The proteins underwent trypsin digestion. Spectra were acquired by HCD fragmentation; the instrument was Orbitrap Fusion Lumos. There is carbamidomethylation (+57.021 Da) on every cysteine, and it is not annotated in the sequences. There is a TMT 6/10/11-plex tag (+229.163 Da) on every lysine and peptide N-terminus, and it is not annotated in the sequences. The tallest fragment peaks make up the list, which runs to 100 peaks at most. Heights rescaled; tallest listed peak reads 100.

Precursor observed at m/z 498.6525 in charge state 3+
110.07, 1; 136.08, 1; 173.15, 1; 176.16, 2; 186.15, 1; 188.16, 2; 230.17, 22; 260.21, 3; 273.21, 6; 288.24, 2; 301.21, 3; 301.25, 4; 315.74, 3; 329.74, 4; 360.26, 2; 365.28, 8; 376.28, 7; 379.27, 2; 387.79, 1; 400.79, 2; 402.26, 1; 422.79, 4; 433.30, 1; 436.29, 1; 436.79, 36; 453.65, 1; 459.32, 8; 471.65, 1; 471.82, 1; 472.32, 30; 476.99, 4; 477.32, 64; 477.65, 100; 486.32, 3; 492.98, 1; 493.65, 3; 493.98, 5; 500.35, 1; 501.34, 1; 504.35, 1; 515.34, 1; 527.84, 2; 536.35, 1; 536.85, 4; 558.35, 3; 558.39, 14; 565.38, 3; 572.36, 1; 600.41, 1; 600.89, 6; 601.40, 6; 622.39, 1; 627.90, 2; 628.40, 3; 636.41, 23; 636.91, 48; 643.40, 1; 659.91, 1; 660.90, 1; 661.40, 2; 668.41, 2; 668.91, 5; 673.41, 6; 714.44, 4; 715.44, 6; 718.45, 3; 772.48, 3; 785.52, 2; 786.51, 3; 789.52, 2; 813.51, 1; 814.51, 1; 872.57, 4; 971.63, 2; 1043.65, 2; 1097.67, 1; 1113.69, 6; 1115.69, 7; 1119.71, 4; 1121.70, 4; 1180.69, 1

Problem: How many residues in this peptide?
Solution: It contains 7 residues.

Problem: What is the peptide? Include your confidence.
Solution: AKVDVM[Oxidation]K - 98%

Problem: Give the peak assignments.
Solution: 376.28 = y1, 622.39 = y3, 301.21 = b1, 329.74 = b2^2, 379.27 = b3^2, 872.57 = b4, 436.79 = b4^2, 971.63 = b5, 486.32 = b5^2, 459.32 = y2-CH4SO, 558.39 = y3-CH4SO, 673.41 = y4-CH4SO, 772.48 = y5-CH4SO, 477.32 = b5-H2O^2, 273.21 = a1, 572.36 = KVD internal, 230.17 = whole tag

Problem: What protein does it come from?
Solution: UBA/THIF-type NAD/FAD binding protein (Dhaf_1368, B8G2A6), residues 76 to 82.

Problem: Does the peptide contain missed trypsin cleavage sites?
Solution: Missed cleavage count: 1; located after K2.

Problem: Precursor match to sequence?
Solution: Computed m/z 498.6491, giving +6.8 ppm error.

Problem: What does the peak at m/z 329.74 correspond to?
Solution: The ion observed at m/z 329.74 is b2^2. It represents the first 2 residues (AK), charge 2+.